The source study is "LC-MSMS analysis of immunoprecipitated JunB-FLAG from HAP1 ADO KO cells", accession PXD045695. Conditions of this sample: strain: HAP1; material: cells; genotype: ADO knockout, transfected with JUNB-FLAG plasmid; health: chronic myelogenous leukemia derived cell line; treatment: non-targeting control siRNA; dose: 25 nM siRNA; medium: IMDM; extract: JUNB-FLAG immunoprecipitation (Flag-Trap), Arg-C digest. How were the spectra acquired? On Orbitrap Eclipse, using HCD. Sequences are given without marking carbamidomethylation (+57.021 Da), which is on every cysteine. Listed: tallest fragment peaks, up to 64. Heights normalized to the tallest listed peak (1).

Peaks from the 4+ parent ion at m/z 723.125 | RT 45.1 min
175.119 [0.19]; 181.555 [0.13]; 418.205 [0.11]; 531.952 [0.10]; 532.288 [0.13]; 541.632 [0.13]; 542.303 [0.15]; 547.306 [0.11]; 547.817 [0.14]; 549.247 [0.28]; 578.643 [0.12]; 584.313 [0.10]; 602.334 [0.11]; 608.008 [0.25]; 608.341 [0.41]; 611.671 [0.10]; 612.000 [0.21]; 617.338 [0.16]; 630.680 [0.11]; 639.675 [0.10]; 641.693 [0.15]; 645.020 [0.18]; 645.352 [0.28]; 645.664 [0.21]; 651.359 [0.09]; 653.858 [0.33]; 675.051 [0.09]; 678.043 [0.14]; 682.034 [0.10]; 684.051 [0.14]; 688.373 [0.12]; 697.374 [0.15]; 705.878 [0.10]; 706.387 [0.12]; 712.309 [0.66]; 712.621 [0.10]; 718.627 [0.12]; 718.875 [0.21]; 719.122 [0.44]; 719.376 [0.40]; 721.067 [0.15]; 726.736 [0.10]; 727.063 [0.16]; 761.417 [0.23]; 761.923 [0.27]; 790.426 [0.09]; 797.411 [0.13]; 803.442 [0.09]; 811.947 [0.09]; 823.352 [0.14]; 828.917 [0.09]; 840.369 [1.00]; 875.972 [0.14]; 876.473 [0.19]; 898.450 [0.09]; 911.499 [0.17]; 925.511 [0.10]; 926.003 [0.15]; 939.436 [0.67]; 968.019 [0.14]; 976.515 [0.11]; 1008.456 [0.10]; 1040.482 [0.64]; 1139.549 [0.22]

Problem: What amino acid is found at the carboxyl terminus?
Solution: R = arginine.

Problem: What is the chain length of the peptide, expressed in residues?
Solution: Residue count: 24.

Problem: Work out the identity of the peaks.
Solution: 175.119 [y1+ +R]; 418.205 [y3+ +QD]; 549.247 [y4+ +M]; 712.309 [y5+ +Y]; 840.369 [y6+ +Q]; 939.436 [y7+ +V]; 1040.482 [y8+ +T]; 1139.549 [y9+ +V]; 898.450 [y15++]; 542.303 [b5+]; 547.817 [b9++]; 653.858 [b11++ +PD]; 697.374 [b12++ +S]; 761.417 [b13++ +K]; 811.947 [b14++ +T]; 541.632 [b14+++]; 875.972 [b15++ +Q]; 584.313 [b15+++]; 925.511 [b16++ +V]; 617.338 [b16+++]; 684.051 [b18+++ +TV]; 726.736 [b19+++ +Q]; 823.352 [y6-NH3+]; 645.352 [b11-NH3++]; 688.373 [b12-H2O++]; 803.442 [b14-NH3++]; 718.627 [p-H2O++++]; 718.875 [p-NH3++++]; 719.122 [p-NH3++++ iso1]; 719.376 [p-NH3++++ iso2]; 761.923 [b13++ iso1]; 876.473 [b15++ iso1]

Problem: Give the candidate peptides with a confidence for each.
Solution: RNGTLPWLRPDSKTQVTVQYMQDR
Reliability: 99%
Close rivals: none

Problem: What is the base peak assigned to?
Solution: m/z 840.369: y6+, the last 6 residues (QYMQDR), charge 1+.

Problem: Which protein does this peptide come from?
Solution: S-adenosylmethionine synthase isoform type-2 (MAT2A, P31153), residues 169 to 192.

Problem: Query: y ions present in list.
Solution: y1, y3, y4, y5, y6, y7, y8, y9 and y15.